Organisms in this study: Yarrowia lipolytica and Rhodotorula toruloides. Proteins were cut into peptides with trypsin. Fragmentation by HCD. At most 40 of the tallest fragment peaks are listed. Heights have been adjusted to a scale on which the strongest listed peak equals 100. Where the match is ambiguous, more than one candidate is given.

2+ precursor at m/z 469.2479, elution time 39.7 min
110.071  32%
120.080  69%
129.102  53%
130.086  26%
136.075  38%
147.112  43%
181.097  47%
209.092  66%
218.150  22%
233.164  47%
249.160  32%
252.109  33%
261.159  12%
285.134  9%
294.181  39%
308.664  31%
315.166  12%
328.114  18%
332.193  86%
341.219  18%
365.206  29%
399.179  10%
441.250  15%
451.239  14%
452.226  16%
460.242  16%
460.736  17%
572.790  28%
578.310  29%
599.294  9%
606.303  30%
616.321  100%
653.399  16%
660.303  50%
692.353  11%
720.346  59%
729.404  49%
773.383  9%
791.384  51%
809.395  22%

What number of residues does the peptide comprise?
It has 8 residues.

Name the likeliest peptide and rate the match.
(pyro)-QPLFHNAK
Est. probability: 0.99

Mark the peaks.
y5 616.32 | y3 332.19 | immonium F 120.08 | b2 209.09 | b6 720.35 | y1-H2O 129.10 | b7 791.38 | y6 729.40 | internal-LF-CO 233.16 | a2 181.10 | y1 147.11 | a3 294.18 | internal-HN 252.11 | immonium H 110.07 | y5²⁺ 308.66 | b5 606.30 | y6²⁺ 365.21 | a5 578.31 | y1-NH3 130.09 | y2 218.15 | precursor-NH3²⁺ 460.74 | precursor-H2O²⁺ 460.24 | y4-H2O 451.24 | y3-NH3 315.17 | internal-LF 261.16 | a6 692.35 | internal-FHN 399.18 | y5-NH3 599.29 | internal-FH 285.13

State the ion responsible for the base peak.
The signal at m/z 616.321 corresponds to y5, namely the last 5 residues (FHNAK), charge 1+.

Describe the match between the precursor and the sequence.
Calculation gives m/z 469.2482, hence an error of -0.5 ppm.